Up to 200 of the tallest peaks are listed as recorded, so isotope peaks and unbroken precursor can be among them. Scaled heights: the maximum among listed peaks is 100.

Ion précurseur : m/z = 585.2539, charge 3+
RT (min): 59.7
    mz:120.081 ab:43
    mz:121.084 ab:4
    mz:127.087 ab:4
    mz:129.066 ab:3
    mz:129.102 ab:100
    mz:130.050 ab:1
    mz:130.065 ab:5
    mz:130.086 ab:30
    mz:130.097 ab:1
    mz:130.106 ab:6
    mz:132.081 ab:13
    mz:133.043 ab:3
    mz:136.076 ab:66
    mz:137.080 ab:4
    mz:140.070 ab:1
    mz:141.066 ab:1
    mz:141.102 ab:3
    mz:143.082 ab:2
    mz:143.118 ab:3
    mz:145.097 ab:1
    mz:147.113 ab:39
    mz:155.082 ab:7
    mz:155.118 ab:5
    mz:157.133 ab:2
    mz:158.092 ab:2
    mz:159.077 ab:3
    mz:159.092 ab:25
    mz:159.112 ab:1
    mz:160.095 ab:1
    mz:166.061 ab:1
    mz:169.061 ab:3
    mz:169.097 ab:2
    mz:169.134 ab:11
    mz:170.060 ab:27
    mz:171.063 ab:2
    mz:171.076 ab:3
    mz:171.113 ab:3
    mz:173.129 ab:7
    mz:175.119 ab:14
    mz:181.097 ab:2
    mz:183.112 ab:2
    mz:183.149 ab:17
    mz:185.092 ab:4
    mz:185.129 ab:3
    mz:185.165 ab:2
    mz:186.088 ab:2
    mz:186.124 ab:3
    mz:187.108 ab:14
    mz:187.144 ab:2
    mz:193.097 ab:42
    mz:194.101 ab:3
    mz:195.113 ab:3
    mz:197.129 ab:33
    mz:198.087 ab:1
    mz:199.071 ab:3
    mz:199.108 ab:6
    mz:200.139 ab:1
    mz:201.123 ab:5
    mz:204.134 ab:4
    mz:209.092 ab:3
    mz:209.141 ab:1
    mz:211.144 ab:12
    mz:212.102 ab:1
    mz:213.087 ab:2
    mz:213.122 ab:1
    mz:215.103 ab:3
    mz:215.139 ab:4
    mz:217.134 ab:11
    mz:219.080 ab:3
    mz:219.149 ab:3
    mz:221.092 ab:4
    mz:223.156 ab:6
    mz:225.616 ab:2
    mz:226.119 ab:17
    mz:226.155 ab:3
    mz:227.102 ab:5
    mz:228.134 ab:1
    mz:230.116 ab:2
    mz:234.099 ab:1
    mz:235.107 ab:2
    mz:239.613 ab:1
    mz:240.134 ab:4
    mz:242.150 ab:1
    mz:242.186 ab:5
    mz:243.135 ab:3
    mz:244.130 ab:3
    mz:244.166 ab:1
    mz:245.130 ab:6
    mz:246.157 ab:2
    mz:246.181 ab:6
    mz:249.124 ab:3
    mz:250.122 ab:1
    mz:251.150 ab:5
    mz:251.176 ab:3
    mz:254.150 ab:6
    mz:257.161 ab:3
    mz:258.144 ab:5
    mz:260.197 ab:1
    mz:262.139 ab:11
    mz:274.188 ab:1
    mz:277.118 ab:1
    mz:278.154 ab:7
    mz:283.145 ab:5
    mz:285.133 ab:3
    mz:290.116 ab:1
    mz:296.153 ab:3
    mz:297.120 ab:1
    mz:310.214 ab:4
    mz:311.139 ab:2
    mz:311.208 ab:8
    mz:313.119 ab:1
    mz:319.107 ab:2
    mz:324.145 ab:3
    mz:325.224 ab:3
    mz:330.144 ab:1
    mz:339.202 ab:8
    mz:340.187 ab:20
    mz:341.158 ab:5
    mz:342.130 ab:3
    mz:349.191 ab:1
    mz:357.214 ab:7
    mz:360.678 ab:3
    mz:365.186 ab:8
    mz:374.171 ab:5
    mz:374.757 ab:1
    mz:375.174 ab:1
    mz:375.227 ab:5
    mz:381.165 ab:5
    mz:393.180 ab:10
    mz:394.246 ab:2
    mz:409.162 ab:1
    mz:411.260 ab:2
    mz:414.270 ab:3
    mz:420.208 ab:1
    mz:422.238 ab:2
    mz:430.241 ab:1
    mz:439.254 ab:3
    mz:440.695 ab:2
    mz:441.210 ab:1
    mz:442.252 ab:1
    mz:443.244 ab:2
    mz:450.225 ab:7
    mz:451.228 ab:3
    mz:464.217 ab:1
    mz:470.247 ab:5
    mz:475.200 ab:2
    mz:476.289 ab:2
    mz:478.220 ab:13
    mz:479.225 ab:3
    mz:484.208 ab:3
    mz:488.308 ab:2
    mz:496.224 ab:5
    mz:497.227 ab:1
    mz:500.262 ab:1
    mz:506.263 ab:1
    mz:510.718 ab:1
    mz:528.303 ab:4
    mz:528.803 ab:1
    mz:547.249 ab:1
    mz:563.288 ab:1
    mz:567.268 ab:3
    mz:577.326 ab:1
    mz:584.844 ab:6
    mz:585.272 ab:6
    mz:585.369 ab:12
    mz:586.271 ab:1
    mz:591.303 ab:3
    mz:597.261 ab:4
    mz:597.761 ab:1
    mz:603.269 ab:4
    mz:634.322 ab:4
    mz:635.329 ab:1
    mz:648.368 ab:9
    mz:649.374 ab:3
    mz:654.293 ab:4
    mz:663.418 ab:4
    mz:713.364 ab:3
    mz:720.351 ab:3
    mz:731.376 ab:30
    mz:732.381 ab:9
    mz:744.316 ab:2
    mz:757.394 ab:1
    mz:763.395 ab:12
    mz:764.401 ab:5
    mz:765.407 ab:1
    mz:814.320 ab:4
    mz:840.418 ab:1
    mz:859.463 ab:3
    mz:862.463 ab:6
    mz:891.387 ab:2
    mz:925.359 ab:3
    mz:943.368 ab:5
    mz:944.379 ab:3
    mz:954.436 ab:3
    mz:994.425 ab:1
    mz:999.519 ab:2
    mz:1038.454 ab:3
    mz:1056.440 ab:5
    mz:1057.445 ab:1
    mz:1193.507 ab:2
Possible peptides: {"GYPGWHIEC(+57.02)SAMSMK": "99%"}
Error: -1.3 ppm
Share of listed intensity explained: 36%
Bond coverage: 11 of 14
Protein match: Cysteine--tRNA ligase (cysS, Q73RJ6)
Location: 214-228
Residues the ladder does not order: G1-Y2, P3-W5
Ions assigned: y1 147.113; y2 278.154; y3 365.186; y4 496.224; y5 567.268; y6 654.293; y7 814.320; y8 943.368; y9 1056.440; y10 1193.507; y10^2 597.261; b2 221.092; y1-H2O 129.102; y1-NH3 130.086; y4-H2O 478.220; y4-H2O^2 239.613; y8-H2O 925.359; y9-H2O 1038.454; a2 193.097; int(SAM) 290.116; int(C(+57.02)SA) 319.107; int(PGW) 341.158; int(GWH) 381.165; int(PGWHI) 591.303; int(PGWHIE) 720.351; imm C(cam) 133.043; imm Y 136.076; imm W 159.092; imm Y M+1 137.080; imm W M+1 160.095; a2 M+1 194.101; y4-H2O M+1 479.225; y4 M+1 497.227; y10^2 M+1 597.761; y8 M+1 944.379; y9 M+1 1057.445

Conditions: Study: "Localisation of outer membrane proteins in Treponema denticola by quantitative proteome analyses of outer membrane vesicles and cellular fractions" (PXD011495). The sample derives from Treponema denticola ATCC 35405. Experimental condition: strain: ATCC 35405. Digest: trypsin. The instrument used was Q Exactive.